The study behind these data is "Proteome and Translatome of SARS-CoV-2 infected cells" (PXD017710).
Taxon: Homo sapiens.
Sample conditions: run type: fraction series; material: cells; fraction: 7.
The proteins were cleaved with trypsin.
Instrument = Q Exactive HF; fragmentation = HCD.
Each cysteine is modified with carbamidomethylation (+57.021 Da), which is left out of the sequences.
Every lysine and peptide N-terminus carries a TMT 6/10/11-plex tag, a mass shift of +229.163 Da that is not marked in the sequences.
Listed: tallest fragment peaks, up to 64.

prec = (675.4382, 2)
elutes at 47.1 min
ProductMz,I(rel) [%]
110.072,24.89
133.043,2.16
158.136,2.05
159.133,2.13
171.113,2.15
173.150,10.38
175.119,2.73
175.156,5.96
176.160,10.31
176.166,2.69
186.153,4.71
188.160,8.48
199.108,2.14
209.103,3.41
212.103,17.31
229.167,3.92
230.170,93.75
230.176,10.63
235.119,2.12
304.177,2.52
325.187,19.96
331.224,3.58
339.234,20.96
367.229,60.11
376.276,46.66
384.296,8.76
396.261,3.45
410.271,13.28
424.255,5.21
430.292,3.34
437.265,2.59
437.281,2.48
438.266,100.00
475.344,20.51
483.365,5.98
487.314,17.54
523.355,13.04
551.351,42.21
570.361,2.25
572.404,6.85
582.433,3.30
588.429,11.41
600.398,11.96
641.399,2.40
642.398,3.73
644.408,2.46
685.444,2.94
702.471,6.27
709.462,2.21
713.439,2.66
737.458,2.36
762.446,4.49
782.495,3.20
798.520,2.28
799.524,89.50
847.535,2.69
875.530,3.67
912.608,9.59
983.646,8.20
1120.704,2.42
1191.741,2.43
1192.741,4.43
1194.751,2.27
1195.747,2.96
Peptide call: HAIPNLVK, very strong
Formula: C57[13C]8H110N14[15N]2O14
Precursor error: +1.6 ppm
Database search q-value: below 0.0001
Organism: Homo sapiens
Observed mass: 1348.862 Da
Residues whose order the peaks leave open: none
Ion assignments:
376.276	y1
475.344	y2
588.429	y3
702.471	y4
799.524	y5
912.608	y6
983.646	y7
367.229	b1
438.266	b2
551.351	b3
762.446	b5
875.530	b6
685.444	y4-NH3
782.495	y5-NH3
339.234	a1
410.271	a2
523.355	a3
847.535	a6
212.103	internal PN
325.187	internal IPN
424.255	internal PNLV
110.072	Imm-H
230.170	cleaved tag